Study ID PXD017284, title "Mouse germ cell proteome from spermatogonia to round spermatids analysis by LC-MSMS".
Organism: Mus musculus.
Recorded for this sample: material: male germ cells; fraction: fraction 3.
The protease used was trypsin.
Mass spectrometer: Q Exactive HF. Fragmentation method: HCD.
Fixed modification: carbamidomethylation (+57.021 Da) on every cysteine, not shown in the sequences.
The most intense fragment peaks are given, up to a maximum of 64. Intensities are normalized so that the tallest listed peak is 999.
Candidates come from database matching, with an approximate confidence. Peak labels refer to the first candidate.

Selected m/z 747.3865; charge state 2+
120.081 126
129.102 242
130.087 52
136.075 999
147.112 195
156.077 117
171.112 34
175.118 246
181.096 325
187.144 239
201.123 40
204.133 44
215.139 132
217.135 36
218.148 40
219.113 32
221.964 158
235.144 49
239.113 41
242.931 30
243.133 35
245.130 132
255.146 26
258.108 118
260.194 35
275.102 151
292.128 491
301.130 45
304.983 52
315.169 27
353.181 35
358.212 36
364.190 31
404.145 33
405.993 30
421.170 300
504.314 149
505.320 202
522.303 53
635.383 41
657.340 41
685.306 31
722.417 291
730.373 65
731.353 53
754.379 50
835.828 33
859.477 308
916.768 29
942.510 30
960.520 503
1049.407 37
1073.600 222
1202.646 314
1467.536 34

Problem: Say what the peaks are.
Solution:
ion	m/z
Y immonium	136.08
y1+	175.12
internal IT-CO	187.14
internal SI	201.12
internal IT	215.14
internal TH	239.11
internal EI	243.13
internal QE	258.11
b2-NH3+	275.10
b2+	292.13
b3-NH3+	404.15
b3+	421.17
y4+	522.30
y5+	635.38
y11-NH3++	657.34
y6+	722.42
y7+	859.48
y8-H2O+	942.51
y8+	960.52
y9+	1073.60
y10+	1202.65

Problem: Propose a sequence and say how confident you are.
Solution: YQEITHSIYLAR 99%

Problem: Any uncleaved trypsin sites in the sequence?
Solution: None were missed.

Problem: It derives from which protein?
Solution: Tyrosine-protein kinase BAZ1B (Baz1b, Q9Z277), residues 1025 to 1036.

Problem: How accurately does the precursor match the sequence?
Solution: A theoretical m/z of 747.3910 puts the error at -6.0 ppm.